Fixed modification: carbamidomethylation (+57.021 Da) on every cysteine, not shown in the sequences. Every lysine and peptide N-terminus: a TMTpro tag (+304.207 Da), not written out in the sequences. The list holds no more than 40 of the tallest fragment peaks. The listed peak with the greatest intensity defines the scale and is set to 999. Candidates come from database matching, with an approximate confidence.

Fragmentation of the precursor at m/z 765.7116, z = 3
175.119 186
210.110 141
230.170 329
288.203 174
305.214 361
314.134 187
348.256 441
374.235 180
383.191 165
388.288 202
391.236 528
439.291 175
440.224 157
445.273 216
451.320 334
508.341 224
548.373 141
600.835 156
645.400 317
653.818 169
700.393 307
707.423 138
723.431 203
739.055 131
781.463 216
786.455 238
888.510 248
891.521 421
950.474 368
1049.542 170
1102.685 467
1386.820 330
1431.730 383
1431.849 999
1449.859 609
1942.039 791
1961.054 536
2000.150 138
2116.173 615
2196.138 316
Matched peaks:
mz,ion
451.32,y1 +K
508.34,y2 +G
723.43,y5 +GSA
891.52,y7 +PA
445.27,b2-H3PO4
440.22,b5-H3PO4++
653.82,b9-H3PO4++
305.21,tag ion
Interpretation: S[Phospho]APRT[Phospho]PAMQPAGSAGK
Probability correct: 90%
Modifications: phosphorylation on S1 and phosphorylation on T5 | Molecular formula: C79[13C]14H159N23[15N]4O33P2S | Measured neutral mass: 2294.113 Da | Stretches of unproven order: S1-Q9, P10-A11, G12-A14

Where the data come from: Origin (species): Mus musculus. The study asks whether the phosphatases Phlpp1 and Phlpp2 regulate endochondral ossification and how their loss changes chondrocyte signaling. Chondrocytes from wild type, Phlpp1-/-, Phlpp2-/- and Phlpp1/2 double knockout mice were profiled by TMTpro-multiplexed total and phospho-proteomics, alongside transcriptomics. Recorded for this sample: material: chondrocytes; extract: phosphopeptide enriched (Fe-NTA); fraction: 04. Digest: trypsin. Recorded on Orbitrap Fusion Lumos.